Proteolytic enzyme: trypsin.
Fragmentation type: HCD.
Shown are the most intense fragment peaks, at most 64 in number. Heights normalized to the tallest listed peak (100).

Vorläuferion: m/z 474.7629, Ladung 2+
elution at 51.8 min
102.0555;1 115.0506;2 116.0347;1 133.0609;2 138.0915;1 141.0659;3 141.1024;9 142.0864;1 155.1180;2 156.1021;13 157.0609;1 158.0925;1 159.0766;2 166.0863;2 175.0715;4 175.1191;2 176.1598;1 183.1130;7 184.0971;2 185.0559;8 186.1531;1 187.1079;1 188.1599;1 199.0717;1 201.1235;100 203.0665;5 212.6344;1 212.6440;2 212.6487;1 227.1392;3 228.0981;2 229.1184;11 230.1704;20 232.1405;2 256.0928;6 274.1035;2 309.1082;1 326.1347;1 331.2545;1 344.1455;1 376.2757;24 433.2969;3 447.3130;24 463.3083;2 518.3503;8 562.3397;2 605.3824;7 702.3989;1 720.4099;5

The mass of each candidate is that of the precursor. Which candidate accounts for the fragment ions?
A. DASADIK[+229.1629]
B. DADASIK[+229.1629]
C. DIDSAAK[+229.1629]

Best fit: C
Matched fragment ions of the b and y series: 2 for A, 1 for B and 7 for C.

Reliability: 0.99
Labelled peaks:
ion	m/z
int SA-H2O	141.0659
int SA	159.0766
int DS-CO	175.0715
int DS-H2O	185.0559
a2	201.1235
int DS	203.0665
b2	229.1184
tag ion	230.1704
int DSA-H2O	256.0928
int DSA	274.1035
b3-H2O	326.1347
b3	344.1455
y1	376.2757
y2	447.3130
y3	518.3503
y4	605.3824
y5-H2O	702.3989
y5	720.4099